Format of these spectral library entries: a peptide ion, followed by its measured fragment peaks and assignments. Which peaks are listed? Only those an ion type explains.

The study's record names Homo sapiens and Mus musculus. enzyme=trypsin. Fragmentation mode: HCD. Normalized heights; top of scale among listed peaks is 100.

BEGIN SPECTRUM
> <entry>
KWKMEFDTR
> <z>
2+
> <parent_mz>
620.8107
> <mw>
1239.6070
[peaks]
120.081 | 19 [immonium F]
159.092 | 36 [immonium W]
175.118 | 62 [y1+]
276.166 | 100 [y2+]
298.154 | 33 [b2-NH3+]
315.180 | 16 [b2+]
556.766 | 17 [y8++]
612.288 | 20 [precursor-NH3++]
667.299 | 23 [y5+]
798.342 | 65 [y6+]
926.445 | 83 [y7+]
965.464 | 34 [b7+]
1112.516 | 41 [y8+]
END SPECTRUM
Estimated probability: 99%

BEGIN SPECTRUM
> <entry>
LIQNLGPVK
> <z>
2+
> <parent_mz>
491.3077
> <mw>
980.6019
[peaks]
129.102 | 21 [y1-H2O+]
130.087 | 11 [y1-NH3+]
143.118 | 14 [internal LG-CO]
147.112 | 21 [y1+]
171.113 | 14 [internal LG]
199.181 | 100 [a2+]
227.176 | 18 [b2+]
343.235 | 14 [y3+]
400.254 | 28 [y4+]
513.338 | 18 [y5+]
610.364 | 6 [y6-NH3+]
627.383 | 21 [y6+]
738.412 | 43 [y7-NH3+]
755.440 | 92 [y7+]
868.525 | 19 [y8+]
END SPECTRUM
Estimated probability: 99%

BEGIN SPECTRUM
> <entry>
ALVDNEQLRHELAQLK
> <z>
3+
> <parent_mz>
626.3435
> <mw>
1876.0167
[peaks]
110.071 | 16 [immonium H]
129.102 | 26 [y1-H2O+]
130.086 | 9 [y1-NH3+]
147.113 | 16 [y1+]
157.133 | 89 [a2+]
185.128 | 48 [b2+]
260.196 | 6 [y2+]
388.256 | 4 [y3+]
459.292 | 4 [y4+]
564.971 | 6 [y14+++]
572.376 | 4 [y5+]
618.359 | 4 [y10++]
653.332 | 9 [b11++]
682.888 | 5 [y11++]
731.386 | 4 [y12-NH3++]
739.907 | 29 [y12++]
788.404 | 5 [y13-H2O++]
788.914 | 11 [y13-NH3++]
797.421 | 79 [y13++]
809.424 | 4 [b14++]
837.955 | 6 [y14-H2O++]
838.446 | 13 [y14-NH3++]
846.956 | 100 [y14++]
903.502 | 7 [y15++]
1305.663 | 5 [b11+]
END SPECTRUM
Estimated probability: 99%

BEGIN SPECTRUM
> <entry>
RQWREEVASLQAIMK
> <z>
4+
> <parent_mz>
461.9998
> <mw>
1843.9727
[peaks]
129.102 | 100 [y1-H2O+]
130.086 | 57 [y1-NH3+]
147.113 | 98 [y1+]
278.153 | 31 [y2+]
443.220 | 40 [b6++]
492.753 | 26 [b7++]
528.272 | 34 [b8++]
562.783 | 57 [b9-H2O++]
571.787 | 89 [b9++]
573.310 | 24 [y5-NH3+]
590.334 | 21 [y5+]
628.330 | 30 [b10++]
738.384 | 16 [b5-H2O+]
756.392 | 14 [b5+]
END SPECTRUM
Estimated probability: 99%

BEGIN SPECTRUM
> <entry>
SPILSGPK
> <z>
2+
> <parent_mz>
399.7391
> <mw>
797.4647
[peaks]
129.102 | 7 [y1-H2O+]
130.087 | 2 [y1-NH3+]
147.113 | 5 [y1+]
157.097 | 55 [a2+]
183.149 | 25 [internal PI-CO]
185.092 | 31 [b2+]
199.180 | 4 [internal IL-CO]
201.124 | 1 [internal LS]
211.144 | 12 [internal PI]
226.155 | 4 [y2-H2O+]
227.176 | 3 [internal IL]
244.165 | 10 [y2+]
258.143 | 1 [internal LSG]
280.166 | 4 [b3-H2O+]
298.177 | 6 [b3+]
301.187 | 15 [y3+]
307.698 | 1 [y6++]
356.223 | 100 [y7++]
388.219 | 33 [y4+]
390.734 | 3 [precursor-H2O++]
483.292 | 4 [y5-H2O+]
501.302 | 72 [y5+]
537.303 | 2 [b6-H2O+]
596.378 | 2 [y6-H2O+]
614.386 | 87 [y6+]
711.439 | 17 [y7+]
END SPECTRUM
Estimated probability: 99%